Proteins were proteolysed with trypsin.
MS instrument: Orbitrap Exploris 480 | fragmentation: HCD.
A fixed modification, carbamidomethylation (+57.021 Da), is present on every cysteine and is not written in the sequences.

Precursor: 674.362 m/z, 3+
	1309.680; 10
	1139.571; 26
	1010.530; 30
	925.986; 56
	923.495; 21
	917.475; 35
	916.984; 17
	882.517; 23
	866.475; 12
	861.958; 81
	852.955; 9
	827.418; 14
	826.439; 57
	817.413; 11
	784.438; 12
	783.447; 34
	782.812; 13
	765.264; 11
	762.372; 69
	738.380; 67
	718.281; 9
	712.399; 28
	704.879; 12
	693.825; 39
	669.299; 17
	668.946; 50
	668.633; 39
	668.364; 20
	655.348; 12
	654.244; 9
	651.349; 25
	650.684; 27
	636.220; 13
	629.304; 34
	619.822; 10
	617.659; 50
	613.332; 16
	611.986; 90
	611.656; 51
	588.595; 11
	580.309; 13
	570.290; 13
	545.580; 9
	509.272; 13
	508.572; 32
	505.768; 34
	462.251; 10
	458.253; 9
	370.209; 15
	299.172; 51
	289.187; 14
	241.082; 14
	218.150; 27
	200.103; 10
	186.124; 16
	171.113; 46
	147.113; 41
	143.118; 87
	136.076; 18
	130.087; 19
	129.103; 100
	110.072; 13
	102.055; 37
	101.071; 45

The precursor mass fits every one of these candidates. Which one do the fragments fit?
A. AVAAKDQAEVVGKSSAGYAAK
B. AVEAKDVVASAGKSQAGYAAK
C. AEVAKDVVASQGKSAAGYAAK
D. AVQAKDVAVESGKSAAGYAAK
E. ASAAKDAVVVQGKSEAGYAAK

Option D. The b and y ion matches total 7 for A, 9 for B, 10 for C, 26 for D and 5 for E.

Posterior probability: 99%
Matched peaks: y1 147.11, y2 218.15, y3 289.19, y5 509.27, y6 580.31, y7 651.35, y8 738.38, y9 866.48, y10 923.50, y10++ 462.25, y11 1010.53, y11++ 505.77, y12 1139.57, y12++ 570.29, y13++ 619.82, y14 1309.68, y14++ 655.35, y15++ 704.88, y17++ 826.44, y18++ 861.96, y19++ 925.99, y19+++ 617.66, y20+++ 650.68, b2 171.11, b3 299.17, b4 370.21, b6 613.33, b7 712.40, y1-H2O 129.10, y1-NH3 130.09, y18-H2O++ 852.96, y19-H2O++ 916.98, y19-NH3++ 917.48, a2 143.12, prec-H2O+++ 668.36, internal GK 186.12, internal QA 200.10, imm. Q 101.07, imm. E 102.06, imm. Y 136.08